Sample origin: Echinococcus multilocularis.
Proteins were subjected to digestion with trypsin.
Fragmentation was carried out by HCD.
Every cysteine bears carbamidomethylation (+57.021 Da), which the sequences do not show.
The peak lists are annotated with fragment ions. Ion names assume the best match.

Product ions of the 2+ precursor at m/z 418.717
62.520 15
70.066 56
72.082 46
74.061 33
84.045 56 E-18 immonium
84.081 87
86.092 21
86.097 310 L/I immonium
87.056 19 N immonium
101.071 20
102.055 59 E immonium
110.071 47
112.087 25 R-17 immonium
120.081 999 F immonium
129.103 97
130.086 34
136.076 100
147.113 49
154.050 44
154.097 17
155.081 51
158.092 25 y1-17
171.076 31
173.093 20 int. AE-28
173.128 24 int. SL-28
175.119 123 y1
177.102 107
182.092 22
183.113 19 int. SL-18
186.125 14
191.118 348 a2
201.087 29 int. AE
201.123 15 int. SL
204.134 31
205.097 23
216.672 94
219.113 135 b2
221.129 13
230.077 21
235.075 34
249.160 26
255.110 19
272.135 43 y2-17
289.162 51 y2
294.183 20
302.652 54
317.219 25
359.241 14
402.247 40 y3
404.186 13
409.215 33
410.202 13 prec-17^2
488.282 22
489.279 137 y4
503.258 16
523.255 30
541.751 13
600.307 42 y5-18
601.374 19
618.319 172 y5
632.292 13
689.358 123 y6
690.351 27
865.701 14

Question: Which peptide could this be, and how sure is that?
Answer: FAESLNR
Confidence: secure, 99%

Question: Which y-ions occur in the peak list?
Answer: y1, y2, y3, y4, y5 and y6.

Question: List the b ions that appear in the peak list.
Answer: b2.

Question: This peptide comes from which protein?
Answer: Eukaryotic translation initiation factor 3 subunit L (EmuJ_001123900, A0A068YJM6), residues 351 to 357.

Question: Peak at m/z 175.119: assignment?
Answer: The ion y1 gives the peak at m/z 175.119; it corresponds to the last residue (R), charge 1+.